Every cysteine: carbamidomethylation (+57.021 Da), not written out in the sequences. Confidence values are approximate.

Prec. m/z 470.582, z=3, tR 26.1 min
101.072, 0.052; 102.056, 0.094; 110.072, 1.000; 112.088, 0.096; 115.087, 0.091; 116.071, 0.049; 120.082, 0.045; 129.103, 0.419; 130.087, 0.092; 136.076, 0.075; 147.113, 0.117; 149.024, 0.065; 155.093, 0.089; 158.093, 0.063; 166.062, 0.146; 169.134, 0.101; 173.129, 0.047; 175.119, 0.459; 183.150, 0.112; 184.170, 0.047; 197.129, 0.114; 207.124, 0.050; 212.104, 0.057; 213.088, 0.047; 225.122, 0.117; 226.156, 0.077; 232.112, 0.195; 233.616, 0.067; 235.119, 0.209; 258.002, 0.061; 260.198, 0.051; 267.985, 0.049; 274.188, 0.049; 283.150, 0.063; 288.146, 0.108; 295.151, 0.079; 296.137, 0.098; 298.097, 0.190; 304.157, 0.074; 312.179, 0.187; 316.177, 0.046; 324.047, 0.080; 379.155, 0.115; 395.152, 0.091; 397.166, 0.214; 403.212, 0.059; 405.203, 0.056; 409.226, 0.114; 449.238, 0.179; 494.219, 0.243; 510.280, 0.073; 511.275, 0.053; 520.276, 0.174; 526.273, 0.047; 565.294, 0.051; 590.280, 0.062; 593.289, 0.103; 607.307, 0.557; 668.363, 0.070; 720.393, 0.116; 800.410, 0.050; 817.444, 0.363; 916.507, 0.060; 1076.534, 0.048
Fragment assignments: 175.119 y1 +R; 312.179 y2 +H; 449.238 y3 +H; 225.122 y3^2+; 520.276 y4 +A; 607.307 y5 +S; 304.157 y5^2+; 720.393 y6 +I; 817.444 y7 +P; 409.226 y7^2+; 916.507 y8 +V; 405.203 y10^3+ +HC; 197.129 b2 +VP; 494.219 b4 +HC; 593.289 b5 +V; 158.093 y1-NH3; 295.151 y2-NH3; 590.280 y5-NH3; 316.177 b3-H2O; 288.146 b5-H2O^2+; 169.134 a2; 565.294 a5; 207.124 PH-CO internal; 235.119 PH internal; 296.137 SAH internal; 298.097 HC internal; 395.152 PHC internal; 397.166 HCV internal; 110.072 imm(H); 112.088 imm(R-NH3)
Peptide call: VPHCVPISAHHR
ID confidence: 99%
Chemical formula: C61H96N22O15S | Monoisotopic mass: 1408.7146 Da | Explained intensity: 65% | Organism: Homo sapiens | Residues whose order the peaks leave open: V1-P2, H3-C4

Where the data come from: The sample was prepared from Homo sapiens. The sample: treatment: bait: dsDNA with 8-oxo-riboG. The protease here was trypsin. Acquired on Q Exactive with HCD.